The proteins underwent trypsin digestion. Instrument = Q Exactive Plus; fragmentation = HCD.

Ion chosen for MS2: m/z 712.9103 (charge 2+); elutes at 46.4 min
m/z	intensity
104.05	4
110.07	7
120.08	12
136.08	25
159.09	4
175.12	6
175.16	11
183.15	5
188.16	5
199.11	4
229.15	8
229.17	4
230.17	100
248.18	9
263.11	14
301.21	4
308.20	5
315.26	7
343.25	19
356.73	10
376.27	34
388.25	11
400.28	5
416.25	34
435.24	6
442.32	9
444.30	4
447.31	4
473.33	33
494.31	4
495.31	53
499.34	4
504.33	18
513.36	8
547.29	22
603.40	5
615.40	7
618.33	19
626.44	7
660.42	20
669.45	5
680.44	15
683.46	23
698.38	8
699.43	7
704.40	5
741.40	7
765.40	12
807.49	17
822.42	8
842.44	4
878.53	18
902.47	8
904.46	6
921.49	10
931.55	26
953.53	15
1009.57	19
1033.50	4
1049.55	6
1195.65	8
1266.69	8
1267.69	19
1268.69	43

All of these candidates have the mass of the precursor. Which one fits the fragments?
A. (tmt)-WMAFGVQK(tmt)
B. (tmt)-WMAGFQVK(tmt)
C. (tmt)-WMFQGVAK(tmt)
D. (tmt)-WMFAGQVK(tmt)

It's A: (tmt)-WMAFGVQK(tmt). Matched b and y ions per candidate: 14 for A, 10 for B, 9 for C and 10 for D.

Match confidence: 99%
Assigned peaks:
  376.27 y1
  504.33 y2
  603.40 y3
  660.42 y4
  807.49 y5
  878.53 y6
  1009.57 y7
  416.25 b1
  547.29 b2
  618.33 b3
  765.40 b4
  822.42 b5
  921.49 b6
  1049.55 b7
  388.25 a1
  704.40 prec-NH3++
  104.05 Imm-M
  120.08 Imm-F
  159.09 Imm-W
  230.17 tag ion